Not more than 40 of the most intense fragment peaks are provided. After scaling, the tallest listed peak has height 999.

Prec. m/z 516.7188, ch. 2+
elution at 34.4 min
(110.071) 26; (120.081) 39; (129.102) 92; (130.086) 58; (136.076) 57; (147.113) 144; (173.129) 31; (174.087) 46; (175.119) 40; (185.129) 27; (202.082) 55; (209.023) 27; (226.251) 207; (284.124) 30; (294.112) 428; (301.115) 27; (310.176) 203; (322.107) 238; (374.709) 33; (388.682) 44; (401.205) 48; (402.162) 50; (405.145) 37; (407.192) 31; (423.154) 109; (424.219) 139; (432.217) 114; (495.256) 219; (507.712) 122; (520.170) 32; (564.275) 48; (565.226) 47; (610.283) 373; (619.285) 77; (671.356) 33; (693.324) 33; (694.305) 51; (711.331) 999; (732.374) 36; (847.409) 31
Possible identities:
1) C[Trioxidation]GLTDANYK, probability 0.85
2) another sequence or form, probability 0.15
Modifications: trioxidation on C1; Chemical formula: C41H65N11O18S; Calculated mass: 1031.4230 Da; Precursor mass error: +0.1 ppm; Share of listed intensity explained: 81%; Bond coverage: 7 of 8; Source protein: Probable glutathione peroxidase 2 (GPX2, O04922); Position in protein: 41-49; Taxon: Arabidopsis thaliana; Precursor neutral mass: 1031.423 Da
Peak annotations:
(110.071) 26 = none; (120.081) 39 = none; (129.102) 92 = y1-H2O; (130.086) 58 = y1-NH3; (136.076) 57 = imm(Y); (147.113) 144 = y1; (173.129) 31 = none; (174.087) 46 = none; (175.119) 40 = none; (185.129) 27 = none; (202.082) 55 = none; (209.023) 27 = b2; (226.251) 207 = none; (284.124) 30 = none; (294.112) 428 = a3; (301.115) 27 = internal-DAN; (310.176) 203 = y2; (322.107) 238 = b3; (374.709) 33 = none; (388.682) 44 = none; (401.205) 48 = internal-LTDA; (402.162) 50 = internal-TDAN; (405.145) 37 = b4-H2O; (407.192) 31 = y3-NH3; (423.154) 109 = b4; (424.219) 139 = y3; (432.217) 114 = y8-H2O 2+; (495.256) 219 = y4; (507.712) 122 = precursor-H2O 2+; (520.170) 32 = b5-H2O; (564.275) 48 = none; (565.226) 47 = none; (610.283) 373 = y5; (619.285) 77 = none; (671.356) 33 = none; (693.324) 33 = y6-H2O; (694.305) 51 = y6-NH3; (711.331) 999 = y6; (732.374) 36 = none; (847.409) 31 = none

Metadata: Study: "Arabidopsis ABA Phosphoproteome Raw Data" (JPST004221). Source species: Arabidopsis thaliana. Experimental condition: strain: Col-0; genotype: wild type; material: shoot; treatment: abscisic acid (ABA); dose: 50 µM; time: 90 min; extract: phosphopeptide enrichment (HAMMOC). The protein sample was treated with trypsin for digestion. How were the spectra acquired? On Q Exactive, using HCD.